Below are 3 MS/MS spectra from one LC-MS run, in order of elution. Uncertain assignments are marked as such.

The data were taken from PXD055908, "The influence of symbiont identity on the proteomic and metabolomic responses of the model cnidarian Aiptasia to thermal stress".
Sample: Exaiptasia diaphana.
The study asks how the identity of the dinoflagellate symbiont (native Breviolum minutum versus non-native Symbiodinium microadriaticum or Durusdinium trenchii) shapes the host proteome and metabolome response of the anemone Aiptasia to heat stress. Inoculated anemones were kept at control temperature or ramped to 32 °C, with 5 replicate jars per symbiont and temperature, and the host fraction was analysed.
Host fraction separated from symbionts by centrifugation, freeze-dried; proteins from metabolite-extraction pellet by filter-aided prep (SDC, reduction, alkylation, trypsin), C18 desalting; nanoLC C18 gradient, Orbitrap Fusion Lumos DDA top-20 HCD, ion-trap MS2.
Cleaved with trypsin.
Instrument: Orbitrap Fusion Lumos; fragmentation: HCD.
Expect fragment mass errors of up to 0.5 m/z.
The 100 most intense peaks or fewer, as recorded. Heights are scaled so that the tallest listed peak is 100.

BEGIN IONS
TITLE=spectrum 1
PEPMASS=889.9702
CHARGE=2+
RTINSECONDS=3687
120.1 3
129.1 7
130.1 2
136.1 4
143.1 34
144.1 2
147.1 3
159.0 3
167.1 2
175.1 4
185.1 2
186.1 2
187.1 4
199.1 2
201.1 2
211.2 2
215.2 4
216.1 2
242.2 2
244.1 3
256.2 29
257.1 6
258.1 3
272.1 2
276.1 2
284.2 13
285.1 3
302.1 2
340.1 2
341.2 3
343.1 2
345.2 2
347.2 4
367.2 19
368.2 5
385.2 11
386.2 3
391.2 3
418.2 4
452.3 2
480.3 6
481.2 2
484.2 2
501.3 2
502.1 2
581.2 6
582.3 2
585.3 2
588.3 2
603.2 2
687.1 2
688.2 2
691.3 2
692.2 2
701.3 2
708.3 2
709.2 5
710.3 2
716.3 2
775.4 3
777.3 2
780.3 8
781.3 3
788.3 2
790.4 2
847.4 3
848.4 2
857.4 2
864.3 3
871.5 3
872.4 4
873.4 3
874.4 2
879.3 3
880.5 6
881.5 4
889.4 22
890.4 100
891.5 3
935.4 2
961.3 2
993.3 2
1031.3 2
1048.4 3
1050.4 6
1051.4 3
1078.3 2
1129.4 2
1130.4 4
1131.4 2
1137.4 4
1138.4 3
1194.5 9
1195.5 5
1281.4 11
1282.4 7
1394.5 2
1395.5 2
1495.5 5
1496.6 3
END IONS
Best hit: [+57.0215]-IITISGSGNVAQYAAEK (confidence 0.65)
Ion assignments: 129.1 (y1-18) | 136.1 (Y immonium) | 143.1 (a1) | 147.1 (y1) | 256.2 (a2) | 276.1 (y2) | 284.2 (b2) | 347.2 (y3) | 367.2 (b3-18) | 368.2 (b3-18 iso1) | 385.2 (b3) | 386.2 (b3 iso1) | 418.2 (y4) | 480.3 (b4-18) | 481.2 (b4-18 iso1) | 581.2 (y5) | 582.3 (y5 iso1) | 585.3 (b5) | 691.3 (y6-18) | 701.3 (a7) | 709.2 (y6) | 710.3 (y6 iso1) | 780.3 (y7) | 781.3 (y7 iso1) | 872.4 (a9) | 879.3 (y8) | 993.3 (y9) | 1050.4 (y10) | 1051.4 (y10 iso1) | 1137.4 (y11) | 1138.4 (y11 iso1) | 1194.5 (y12) | 1195.5 (y12 iso1) | 1281.4 (y13) | 1282.4 (y13 iso1) | 1394.5 (y14) | 1395.5 (y14 iso1) | 1495.5 (y15) | 1496.6 (y15 iso1)

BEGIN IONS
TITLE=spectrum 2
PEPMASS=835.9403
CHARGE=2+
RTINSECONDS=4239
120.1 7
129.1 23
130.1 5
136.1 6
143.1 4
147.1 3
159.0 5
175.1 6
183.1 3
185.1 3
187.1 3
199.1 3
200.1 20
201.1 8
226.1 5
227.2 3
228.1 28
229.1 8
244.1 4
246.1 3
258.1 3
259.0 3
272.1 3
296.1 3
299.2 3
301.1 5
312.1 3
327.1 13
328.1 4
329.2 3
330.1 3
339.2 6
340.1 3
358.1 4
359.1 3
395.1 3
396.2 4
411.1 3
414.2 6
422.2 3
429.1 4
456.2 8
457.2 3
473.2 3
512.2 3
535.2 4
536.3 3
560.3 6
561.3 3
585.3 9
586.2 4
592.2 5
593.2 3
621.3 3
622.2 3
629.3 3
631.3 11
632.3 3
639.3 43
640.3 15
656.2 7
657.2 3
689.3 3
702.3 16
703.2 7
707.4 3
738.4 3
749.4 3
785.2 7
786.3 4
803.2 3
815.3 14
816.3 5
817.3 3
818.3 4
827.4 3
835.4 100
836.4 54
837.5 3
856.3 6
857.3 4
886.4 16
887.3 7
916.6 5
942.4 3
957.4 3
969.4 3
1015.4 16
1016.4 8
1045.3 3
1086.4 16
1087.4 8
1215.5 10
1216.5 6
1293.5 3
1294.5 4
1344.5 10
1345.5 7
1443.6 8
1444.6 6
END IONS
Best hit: [+57.0215]-VAVEEAEALAASNLAR (confidence 0.70)
Ion assignments: 129.1 (a1) | 175.1 (y1) | 200.1 (a2) | 228.1 (b2 or y2-18) | 246.1 (y2) | 299.2 (a3) | 327.1 (b3) | 359.1 (y3) | 456.2 (b4) | 473.2 (y4) | 560.3 (y5) | 561.3 (y5 iso1) | 585.3 (b5) | 586.2 (b5 iso1) | 631.3 (y6) | 632.3 (y6 iso1) | 656.2 (b6) | 657.2 (b6 iso1) | 702.3 (y7) | 703.2 (y7 iso1) | 785.2 (b7) | 786.3 (b7 iso1) | 815.3 (y8) | 816.3 (y8 iso1) | 856.3 (b8) | 857.3 (b8 iso1) | 886.4 (y9) | 887.3 (y9 iso1) | 969.4 (b9) | 1015.4 (y10) | 1016.4 (y10 iso1) | 1086.4 (y11) | 1087.4 (y11 iso1) | 1215.5 (y12) | 1216.5 (y12 iso1) | 1294.5 (b13-18) | 1344.5 (y13) | 1345.5 (y13 iso1) | 1443.6 (y14) | 1444.6 (y14 iso1)

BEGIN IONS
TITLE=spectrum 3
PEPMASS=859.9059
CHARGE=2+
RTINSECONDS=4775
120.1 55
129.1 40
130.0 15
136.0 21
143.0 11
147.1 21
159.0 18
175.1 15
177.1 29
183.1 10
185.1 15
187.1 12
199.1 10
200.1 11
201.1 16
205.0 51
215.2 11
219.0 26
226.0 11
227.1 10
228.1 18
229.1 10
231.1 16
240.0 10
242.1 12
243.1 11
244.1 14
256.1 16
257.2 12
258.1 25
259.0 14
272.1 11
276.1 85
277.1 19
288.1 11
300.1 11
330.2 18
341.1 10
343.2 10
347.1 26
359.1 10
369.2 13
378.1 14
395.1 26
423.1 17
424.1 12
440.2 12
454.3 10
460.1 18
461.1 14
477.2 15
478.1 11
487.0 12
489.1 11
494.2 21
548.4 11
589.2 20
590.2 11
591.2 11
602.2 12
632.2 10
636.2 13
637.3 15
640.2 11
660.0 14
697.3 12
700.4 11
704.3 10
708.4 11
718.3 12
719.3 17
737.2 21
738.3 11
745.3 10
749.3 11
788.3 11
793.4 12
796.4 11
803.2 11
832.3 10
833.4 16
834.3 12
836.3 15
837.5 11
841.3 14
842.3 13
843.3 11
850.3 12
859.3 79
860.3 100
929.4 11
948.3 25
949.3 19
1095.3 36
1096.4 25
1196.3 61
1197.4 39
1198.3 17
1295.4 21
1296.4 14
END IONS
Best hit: GFAFVTFDDEEIAEK picked at isotope +1 (confidence 0.99)
Ion assignments: 120.1 (F immonium) | 129.1 (y1-18) | 147.1 (y1) | 177.1 (a2) | 205.0 (b2) | 258.1 (b3-18 or y2-18) | 276.1 (y2 or b3) | 347.1 (y3) | 395.1 (a4) | 423.1 (b4) | 460.1 (y4) | 494.2 (a5) | 589.2 (y5) | 590.2 (y5 iso1) | 718.3 (y6) | 833.4 (y7) | 850.3 (precursor-18^2) | 948.3 (y8) | 949.3 (y8 iso1) | 1095.3 (y9) | 1096.4 (y9 iso1) | 1196.3 (y10) | 1197.4 (y10 iso1) | 1295.4 (y11) | 1296.4 (y11 iso1)